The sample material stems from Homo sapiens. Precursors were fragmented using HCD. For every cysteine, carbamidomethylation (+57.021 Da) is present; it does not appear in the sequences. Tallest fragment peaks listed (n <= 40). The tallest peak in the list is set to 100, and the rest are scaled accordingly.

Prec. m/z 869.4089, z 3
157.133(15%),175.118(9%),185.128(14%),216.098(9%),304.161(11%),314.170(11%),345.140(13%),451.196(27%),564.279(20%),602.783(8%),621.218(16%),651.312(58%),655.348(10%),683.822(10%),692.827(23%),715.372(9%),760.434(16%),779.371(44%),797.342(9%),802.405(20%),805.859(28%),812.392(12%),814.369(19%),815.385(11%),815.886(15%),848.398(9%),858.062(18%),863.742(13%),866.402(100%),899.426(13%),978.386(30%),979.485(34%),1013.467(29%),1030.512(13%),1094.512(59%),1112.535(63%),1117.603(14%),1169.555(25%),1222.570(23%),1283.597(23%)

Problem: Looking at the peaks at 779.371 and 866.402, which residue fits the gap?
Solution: A gap of 87.031 fits serine (S), residue mass 87.032.

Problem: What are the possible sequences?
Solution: ALEVDHFSNVGNTQDLSQSIM(ox)ER
Probability: 99%
Other candidates: n/a

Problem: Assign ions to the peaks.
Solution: [(175.118, "y1 +R"), (304.161, "y2 +E"), (451.196, "y3 +M(ox)"), (564.279, "y4 +I"), (651.312, "y5 +S"), (779.371, "y6 +Q"), (866.402, "y7 +S"), (979.485, "y8 +L"), (1094.512, "y9 +D"), (1222.570, "y10 +Q"), (185.128, "b2 +AL"), (314.170, "b3 +E"), (812.392, "b7"), (899.426, "b8 +S"), (1013.467, "b9 +N"), (1112.535, "b10 +V"), (1169.555, "b11 +G"), (1283.597, "b12 +N"), (692.827, "b13^2 +T"), (814.369, "b15^2 +QD"), (715.372, "y6-64"), (802.405, "y7-64"), (848.398, "y7-18"), (1030.512, "y9-64"), (602.783, "y10-18^2"), (683.822, "b13-18^2"), (805.859, "b15-17^2"), (157.133, "a2"), (216.098, "int NT"), (345.140, "int TQD")]

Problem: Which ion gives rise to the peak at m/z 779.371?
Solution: At m/z 779.371 the ion is y6, which denotes the last 6 residues (QSIMER), charge 1+.

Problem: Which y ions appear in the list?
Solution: y1, y2, y3, y4, y5, y6, y7, y8, y9 and y10.